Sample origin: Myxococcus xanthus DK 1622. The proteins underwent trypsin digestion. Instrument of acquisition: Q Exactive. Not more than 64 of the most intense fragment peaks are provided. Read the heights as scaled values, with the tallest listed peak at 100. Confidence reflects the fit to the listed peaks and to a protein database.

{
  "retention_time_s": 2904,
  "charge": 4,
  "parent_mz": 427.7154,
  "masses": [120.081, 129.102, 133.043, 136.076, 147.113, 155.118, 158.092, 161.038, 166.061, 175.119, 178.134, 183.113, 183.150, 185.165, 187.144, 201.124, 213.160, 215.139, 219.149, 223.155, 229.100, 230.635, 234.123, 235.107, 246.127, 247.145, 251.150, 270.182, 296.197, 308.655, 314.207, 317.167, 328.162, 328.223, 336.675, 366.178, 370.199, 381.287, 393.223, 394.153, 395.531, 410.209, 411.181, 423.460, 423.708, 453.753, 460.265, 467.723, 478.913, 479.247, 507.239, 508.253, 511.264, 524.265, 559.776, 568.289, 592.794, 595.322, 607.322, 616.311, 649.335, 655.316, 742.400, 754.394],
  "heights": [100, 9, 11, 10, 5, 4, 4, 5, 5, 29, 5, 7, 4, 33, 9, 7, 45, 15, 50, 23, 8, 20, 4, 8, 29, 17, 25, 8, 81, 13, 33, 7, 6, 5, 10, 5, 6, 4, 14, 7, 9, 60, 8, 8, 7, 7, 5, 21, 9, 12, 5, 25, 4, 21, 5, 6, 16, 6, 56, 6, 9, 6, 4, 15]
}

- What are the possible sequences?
  C[+57.0215]LHLHIDFPDRER
Match probability: 0.99
Close rivals: nothing close

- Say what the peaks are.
  175.12 → y1
460.27 → y3
230.64 → y3++
336.68 → y5++
410.21 → y6++
467.72 → y7++
592.79 → y9++
395.53 → y9+++
649.34 → y10++
478.91 → y11+++
411.18 → b3
524.27 → b4
158.09 → y1-NH3
655.32 → y5-NH3
328.16 → y5-NH3++
133.04 → a1
246.13 → a2
423.46 → precursor-NH3++++
366.18 → int HID
120.08 → imm F
423.71 → precursor-NH3++++ isotope
479.25 → y11+++ isotope